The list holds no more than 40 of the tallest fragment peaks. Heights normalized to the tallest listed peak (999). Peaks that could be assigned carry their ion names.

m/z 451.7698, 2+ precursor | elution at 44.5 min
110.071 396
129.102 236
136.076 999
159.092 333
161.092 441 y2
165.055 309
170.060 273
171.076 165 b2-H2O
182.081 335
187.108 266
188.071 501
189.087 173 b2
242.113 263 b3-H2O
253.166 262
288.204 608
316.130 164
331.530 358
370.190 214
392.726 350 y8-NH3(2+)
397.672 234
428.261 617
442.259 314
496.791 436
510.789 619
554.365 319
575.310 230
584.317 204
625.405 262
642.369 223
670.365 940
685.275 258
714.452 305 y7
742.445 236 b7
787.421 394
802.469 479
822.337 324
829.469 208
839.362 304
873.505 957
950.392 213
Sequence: TSALQKIAA
Match confidence: very likely, 90%
Modifications: none | Molecular formula: C39H71N11O13 | Precursor mass error: +2.0 ppm | Intensity explained: 13% | Backbone bonds with an ion: 2 of 8 | Source protein: Phospholipase D1 (PLD1, Q13393) | Protein positions: 11-19 | Taxon: Homo sapiens | Residues the ladder does not order: T1-S2, A3-I7

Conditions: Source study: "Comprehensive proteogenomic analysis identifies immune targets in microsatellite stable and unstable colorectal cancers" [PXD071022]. The sample originates from Homo sapiens. Experimental condition: material: primary tumor tissue (colon); clinical group: colorectal adenocarcinoma; extract: HLA class I peptides (W6/32 immunoprecipitation). Digestion: none; peptides measured without protease treatment. Measured on Orbitrap Ascend.